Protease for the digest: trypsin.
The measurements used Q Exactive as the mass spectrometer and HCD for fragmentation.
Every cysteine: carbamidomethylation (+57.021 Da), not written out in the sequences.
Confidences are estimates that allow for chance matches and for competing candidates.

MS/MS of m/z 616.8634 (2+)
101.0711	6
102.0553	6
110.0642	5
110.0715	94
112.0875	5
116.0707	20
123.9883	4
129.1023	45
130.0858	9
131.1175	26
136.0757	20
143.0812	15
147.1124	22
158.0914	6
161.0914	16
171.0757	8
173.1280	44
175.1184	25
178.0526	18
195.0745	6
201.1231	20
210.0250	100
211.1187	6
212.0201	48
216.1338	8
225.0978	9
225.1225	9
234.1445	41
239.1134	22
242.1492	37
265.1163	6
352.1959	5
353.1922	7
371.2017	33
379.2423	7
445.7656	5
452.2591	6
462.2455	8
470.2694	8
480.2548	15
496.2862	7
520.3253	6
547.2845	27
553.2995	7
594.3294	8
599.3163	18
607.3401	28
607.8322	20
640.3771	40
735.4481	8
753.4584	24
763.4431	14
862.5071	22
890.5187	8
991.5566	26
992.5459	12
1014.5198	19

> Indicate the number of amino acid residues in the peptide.
A total of 11 residues.

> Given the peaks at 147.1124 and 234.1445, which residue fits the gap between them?
Measured gap 87.0321 versus residue mass 87.0320: a match to serine (S).

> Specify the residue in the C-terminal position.
Lysine, i.e. K.

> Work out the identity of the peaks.
y1 +K	147.1124
y2 +S	234.1445
y3 +H	371.2017
y4 +V	470.2694
y6 +GL	640.3771
y7 +I	753.4584
y8 +H	890.5187
y8^2	445.7656
y9 +T	991.5566
y9^2	496.2862
b2 +LQ	242.1492
b4 +TH	480.2548
b7 +IGL	763.4431
b8 +V	862.5071
y1-18	129.1023
y1-17	130.0858
y2-18	216.1338
y3-18	353.1922
y4-18	452.2591
y7-18	735.4481
b2-17	225.1225
b4-18	462.2455
internal-TH-28	211.1187
internal-HS	225.0978
internal-TH	239.1134
internal-THI	352.1959
Q immonium	101.0711
H immonium	110.0715

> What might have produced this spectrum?
LQTHIGLVHSK (90%)

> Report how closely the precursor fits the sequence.
Theoretical m/z = 616.8591, thus error = +6.9 ppm.